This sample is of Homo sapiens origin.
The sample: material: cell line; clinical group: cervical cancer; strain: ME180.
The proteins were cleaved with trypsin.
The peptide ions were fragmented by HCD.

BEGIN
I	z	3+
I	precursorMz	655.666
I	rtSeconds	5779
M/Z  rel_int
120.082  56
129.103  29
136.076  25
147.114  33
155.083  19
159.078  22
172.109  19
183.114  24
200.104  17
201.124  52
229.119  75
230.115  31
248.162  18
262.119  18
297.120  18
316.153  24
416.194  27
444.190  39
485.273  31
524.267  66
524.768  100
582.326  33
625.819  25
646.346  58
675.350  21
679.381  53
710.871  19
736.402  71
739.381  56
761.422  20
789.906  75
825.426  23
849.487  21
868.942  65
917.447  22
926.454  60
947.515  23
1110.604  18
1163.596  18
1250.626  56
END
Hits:
1. IDSATGAVSTDSVLDRETK (99%)
Calculated mass: 1963.9698 Da; Observed mass: 1963.976 Da; Stretches of unproven order: T10-D11, S12-V13, L14-E17
Identified fragments:
| m/z | ion |
|---|---|
| 129.103 | y1-H2O |
| 147.114 | y1 |
| 159.078 | int(SA) |
| 201.124 | a2 |
| 229.119 | b2 |
| 230.115 | int(ATG) |
| 248.162 | y2 |
| 316.153 | b3 |
| 625.819 | y11(2+) |
| 675.350 | y12(2+) |
| 710.871 | y13(2+) |
| 739.381 | y14(2+) |
| 761.422 | y6 |
| 789.906 | y15(2+) |
| 825.426 | y16(2+) |
| 868.942 | y17(2+) |
| 917.447 | y18-H2O(2+) |
| 926.454 | y18(2+) |
| 947.515 | y8 |
| 1163.596 | y10 |
| 1250.626 | y11 |